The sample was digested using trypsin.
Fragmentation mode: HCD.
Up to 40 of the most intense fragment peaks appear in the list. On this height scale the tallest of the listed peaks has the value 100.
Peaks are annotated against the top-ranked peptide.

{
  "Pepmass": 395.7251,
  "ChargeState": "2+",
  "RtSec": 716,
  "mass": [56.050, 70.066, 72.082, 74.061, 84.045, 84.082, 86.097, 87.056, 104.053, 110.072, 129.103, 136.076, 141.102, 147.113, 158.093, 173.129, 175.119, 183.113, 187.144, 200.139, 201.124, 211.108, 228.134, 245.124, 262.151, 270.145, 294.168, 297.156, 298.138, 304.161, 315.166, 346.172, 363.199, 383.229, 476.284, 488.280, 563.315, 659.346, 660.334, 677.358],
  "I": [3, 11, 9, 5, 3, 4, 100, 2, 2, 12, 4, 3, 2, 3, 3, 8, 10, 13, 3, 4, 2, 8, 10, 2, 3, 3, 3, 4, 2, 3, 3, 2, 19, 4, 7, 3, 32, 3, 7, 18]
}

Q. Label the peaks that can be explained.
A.
| m/z | ion |
|---|---|
| 175.119 | y1 +R |
| 262.151 | y2 +S |
| 363.199 | y3 +T |
| 476.284 | y4 +L |
| 563.315 | y5 +S |
| 677.358 | y6 +N |
| 228.134 | b2 +LN |
| 315.166 | b3 +S |
| 158.093 | y1-NH3 |
| 245.124 | y2-NH3 |
| 346.172 | y3-NH3 |
| 659.346 | y6-H2O |
| 660.334 | y6-NH3 |
| 211.108 | b2-NH3 |
| 297.156 | b3-H2O |
| 298.138 | b3-NH3 |
| 200.139 | a2 |
| 173.129 | internal SL-CO |
| 183.113 | internal SL-H2O |
| 201.124 | internal SL |
| 74.061 | immonium T |
| 86.097 | immonium L/I |
| 87.056 | immonium N |

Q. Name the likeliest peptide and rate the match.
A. {"LNSLTSR": "secure"}

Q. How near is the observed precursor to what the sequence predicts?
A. The error is +1.5 ppm, given a calculated m/z of 395.7245.

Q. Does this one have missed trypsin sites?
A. The peptide contains none.

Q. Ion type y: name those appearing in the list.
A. y1, y2, y3, y4, y5 and y6.

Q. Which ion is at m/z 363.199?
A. The peak at m/z 363.199 is y3: the last 3 residues (TSR), charge 1+.